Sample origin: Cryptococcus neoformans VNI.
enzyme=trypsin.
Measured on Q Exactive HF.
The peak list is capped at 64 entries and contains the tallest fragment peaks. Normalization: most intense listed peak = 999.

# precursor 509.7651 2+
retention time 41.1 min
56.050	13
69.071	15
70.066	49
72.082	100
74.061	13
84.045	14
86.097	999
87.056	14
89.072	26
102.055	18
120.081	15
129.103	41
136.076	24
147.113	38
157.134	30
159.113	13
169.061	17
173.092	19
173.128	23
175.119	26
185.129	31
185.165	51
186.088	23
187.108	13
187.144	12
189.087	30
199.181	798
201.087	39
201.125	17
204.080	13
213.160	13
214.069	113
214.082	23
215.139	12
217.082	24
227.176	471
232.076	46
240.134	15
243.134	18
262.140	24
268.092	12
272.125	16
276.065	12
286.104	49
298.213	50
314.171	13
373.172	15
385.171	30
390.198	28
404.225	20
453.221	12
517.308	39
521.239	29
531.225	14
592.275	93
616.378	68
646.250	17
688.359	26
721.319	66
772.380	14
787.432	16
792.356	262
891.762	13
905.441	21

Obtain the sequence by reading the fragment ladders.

From precursor m/z 509.7651 and charge 2+, the neutral mass comes to 1017.516 Da.

y series, reading in from the C-terminus, initial value water plus a proton (19.018):
y1 147.113: +128.095 = K
y2 262.140: +115.027 = D
y3 390.198: +128.058 = Q
y4 521.239: +131.041 = M
y5 592.275: +71.036 = A
y6 721.319: +129.044 = E
y7 792.356: +71.037 = A
y8 905.441: +113.085 = L/I
Delta (MH+ - last y): 113.08 = L/I

b ions read from the N-terminal end; the starting point is a proton (1.007):
b2 227.176: +226.169 = a mass that would fit L/I + L/I
b3 298.213: +71.037 = A

The match is the peptide ILAEAMQDK. Its calculated mass is 1017.516 Da. Note that the steps do not separate L from I.

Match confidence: 99%
Fragment assignments: 147.113 is y1 +K; 262.140 is y2 +D; 390.198 is y3 +Q; 521.239 is y4 +M; 592.275 is y5 +A; 721.319 is y6 +E; 792.356 is y7 +A; 905.441 is y8 +L; 453.221 is y8++; 227.176 is b2 +IL; 298.213 is b3 +A; 129.103 is y1-H2O; 373.172 is y3-NH3; 199.181 is a2; 157.134 is LA-CO internal; 173.092 is AE-CO internal; 185.129 is LA internal; 201.087 is AE internal; 272.125 is AEA internal; 314.171 is LAE internal; 84.045 is Imm-E-H2O; 86.097 is Imm-L/I; 102.055 is Imm-E